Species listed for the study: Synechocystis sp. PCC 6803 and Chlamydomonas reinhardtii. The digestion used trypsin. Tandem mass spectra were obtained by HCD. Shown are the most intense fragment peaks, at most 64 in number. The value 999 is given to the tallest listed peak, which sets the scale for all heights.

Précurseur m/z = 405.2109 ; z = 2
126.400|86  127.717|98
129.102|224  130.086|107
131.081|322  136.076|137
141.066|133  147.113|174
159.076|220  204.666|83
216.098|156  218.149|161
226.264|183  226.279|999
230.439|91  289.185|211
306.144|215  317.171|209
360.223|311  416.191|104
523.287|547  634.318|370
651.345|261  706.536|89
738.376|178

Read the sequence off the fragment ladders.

Converting the precursor at m/z 405.2109 (2+) to neutral mass gives 808.407 Da.

The y series is read from the C-terminus and starts from water plus a proton (19.018):
y1 147.113: +128.095 = K
y2 218.149: +71.036 = A
y3 289.185: +71.036 = A
y4 360.223: +71.038 = A
y5 523.287: +163.064 = Y
y6 651.345: +128.058 = Q
y7 738.376: +87.031 = S
The last y ion falls 71.04 short of MH+, which corresponds to A

Match: ASQYAAAK, calculated mass 808.408 Da.

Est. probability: 0.99
Ions assigned:
y1-H2O+: 129.102
y1-NH3+: 130.086
a2+: 131.081
imm(Y): 136.076
b2-H2O+: 141.066
y1+: 147.113
b2+: 159.076
int(SQ): 216.098
y2+: 218.149
y3+: 289.185
int(YAA): 306.144
y4+: 360.223
y5+: 523.287
y6-NH3+: 634.318
y6+: 651.345
y7+: 738.376